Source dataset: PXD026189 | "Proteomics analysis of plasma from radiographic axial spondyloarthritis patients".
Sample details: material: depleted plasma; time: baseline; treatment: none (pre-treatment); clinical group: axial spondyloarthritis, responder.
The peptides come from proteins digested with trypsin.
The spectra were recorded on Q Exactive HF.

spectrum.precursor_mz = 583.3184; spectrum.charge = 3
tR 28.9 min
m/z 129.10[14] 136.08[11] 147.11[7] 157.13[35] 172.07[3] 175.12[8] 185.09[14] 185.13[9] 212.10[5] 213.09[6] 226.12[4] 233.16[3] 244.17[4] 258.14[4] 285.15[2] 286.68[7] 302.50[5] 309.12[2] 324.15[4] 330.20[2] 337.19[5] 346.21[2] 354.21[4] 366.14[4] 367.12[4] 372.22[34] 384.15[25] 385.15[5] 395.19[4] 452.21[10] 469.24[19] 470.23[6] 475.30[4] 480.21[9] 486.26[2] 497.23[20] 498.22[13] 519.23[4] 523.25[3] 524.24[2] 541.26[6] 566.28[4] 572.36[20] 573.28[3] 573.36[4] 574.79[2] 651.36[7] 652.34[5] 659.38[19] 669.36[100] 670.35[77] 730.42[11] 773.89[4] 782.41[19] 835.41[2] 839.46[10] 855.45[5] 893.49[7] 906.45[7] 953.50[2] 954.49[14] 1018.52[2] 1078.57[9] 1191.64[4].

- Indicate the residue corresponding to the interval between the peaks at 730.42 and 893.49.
  gap=163.07; residue=tyrosine (Y); residue mass=163.06

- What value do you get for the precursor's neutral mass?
  Using (m/z − 1.00728) × 3, the mass is 1746.933 Da.

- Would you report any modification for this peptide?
  Yes, it carries deamidation on N3.

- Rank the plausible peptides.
  AIN[Deamidated]EKLGQYASPTAKR - 0.95

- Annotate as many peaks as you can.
  175.12	y1
475.30	y4
286.68	y5(2+)
659.38	y6
330.20	y6(2+)
730.42	y7
893.49	y8
1078.57	y10
1191.64	y11
782.41	y14(2+)
185.13	b2
855.45	b8
1018.52	b9
773.89	y14-17(2+)
157.13	a2
486.26	internal IN[Deamidated]EK
136.08	imm Y